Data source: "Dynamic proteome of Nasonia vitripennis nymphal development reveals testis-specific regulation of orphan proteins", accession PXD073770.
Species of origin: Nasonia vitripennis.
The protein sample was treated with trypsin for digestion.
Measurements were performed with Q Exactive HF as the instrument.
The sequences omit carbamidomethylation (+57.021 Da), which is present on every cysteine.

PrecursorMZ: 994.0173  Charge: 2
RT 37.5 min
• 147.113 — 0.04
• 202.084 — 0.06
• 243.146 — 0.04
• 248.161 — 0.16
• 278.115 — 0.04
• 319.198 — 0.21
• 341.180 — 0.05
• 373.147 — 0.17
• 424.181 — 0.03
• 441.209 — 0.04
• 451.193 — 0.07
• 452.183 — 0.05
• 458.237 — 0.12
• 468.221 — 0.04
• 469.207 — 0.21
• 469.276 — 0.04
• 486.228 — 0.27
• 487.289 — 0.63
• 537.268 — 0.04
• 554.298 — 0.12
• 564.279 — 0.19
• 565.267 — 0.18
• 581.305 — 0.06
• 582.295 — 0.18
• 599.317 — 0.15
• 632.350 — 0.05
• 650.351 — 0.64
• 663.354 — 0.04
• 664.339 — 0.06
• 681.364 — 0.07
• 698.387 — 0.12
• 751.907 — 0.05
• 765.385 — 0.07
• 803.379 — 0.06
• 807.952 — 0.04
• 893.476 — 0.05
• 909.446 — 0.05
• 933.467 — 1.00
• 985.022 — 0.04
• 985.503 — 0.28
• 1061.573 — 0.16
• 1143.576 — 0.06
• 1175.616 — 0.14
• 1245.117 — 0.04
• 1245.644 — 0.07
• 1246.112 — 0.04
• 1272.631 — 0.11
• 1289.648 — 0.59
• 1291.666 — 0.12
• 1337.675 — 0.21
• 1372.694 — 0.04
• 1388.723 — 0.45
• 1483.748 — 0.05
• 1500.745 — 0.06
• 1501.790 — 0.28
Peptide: SNGNLLVNNKPADYPAATK - secure
Modified residues: none
Chemical formula: C86H139N25O29
Monoisotopic mass: 1986.0171 Da
Precursor error: +1.5 ppm
Share of listed intensity explained: 83%
Backbone bonds with an ion: 14 of 18
Precursor neutral mass: 1986.020 Da
Residues the ladder does not order: S1-N2, G3-N4, P11-A12, P15-A16
Matched peaks: y(9) = 933.467; y(6) = 650.351; y(5) = 487.289; y(12) = 1289.648; y(13) = 1388.723; y(14) = 1501.790; p-NH3++ = 985.503; b(5) = 486.228; b(5)-NH3 = 469.207; b(13) = 1337.675; y(3) = 319.198; b(6)-NH3 = 582.295; b(4) = 373.147; y(2) = 248.161; y(10) = 1061.573; b(6) = 599.317; y(11) = 1175.616; y(9)-H2O++ = 458.237; b(7) = 698.387; y(12)-NH3 = 1272.631; y(7) = 765.385; b(7)-NH3 = 681.364; b(6)-H2O = 581.305; b(14) = 1500.745; b(2) = 202.084; b(9)-NH3 = 909.446; int. PAAT = 341.180; y(17)++ = 893.476; y(6)-H2O = 632.350; p-H2O++ = 985.022; y(15)++ = 807.952; y(1) = 147.113; int. NK = 243.146; b(5)-H2O = 468.221; y(5)-H2O = 469.276